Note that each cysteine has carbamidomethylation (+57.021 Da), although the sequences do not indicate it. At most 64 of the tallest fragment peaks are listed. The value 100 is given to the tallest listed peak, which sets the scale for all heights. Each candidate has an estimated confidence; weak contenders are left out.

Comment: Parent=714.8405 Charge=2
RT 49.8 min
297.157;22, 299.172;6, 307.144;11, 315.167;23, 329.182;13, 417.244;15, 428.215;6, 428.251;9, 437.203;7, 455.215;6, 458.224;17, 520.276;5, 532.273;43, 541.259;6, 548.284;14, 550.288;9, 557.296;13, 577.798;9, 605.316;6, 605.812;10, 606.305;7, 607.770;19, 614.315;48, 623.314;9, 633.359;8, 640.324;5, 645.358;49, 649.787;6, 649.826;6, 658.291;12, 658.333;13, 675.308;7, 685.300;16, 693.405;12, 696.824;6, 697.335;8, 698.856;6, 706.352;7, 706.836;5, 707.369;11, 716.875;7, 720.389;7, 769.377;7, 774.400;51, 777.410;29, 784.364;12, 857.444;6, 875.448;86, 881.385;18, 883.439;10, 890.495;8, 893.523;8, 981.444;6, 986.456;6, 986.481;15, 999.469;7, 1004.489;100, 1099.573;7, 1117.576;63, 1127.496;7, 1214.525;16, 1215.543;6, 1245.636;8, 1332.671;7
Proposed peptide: LTSEDVVDQICK, carrying a sodium ion in place of a proton (+21.982 Da) at an undetermined site (40%)
Ion assignments: y2 at 307.144, y4 at 548.284, y5 at 685.300, y6 at 784.364, y7 at 883.439, y9 at 1127.496, y10 at 1214.525, y10^2 at 607.770, y11^2 at 658.291, b8 at 881.385, y8-17 at 981.444, y11-17^2 at 649.787

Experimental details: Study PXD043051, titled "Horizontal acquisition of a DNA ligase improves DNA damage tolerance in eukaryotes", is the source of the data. The sample was sourced from Adineta vaga. Sample conditions: material: whole animal soluble protein extract. Protein cleavage by trypsin. Mass spectrometer: timsTOF Pro.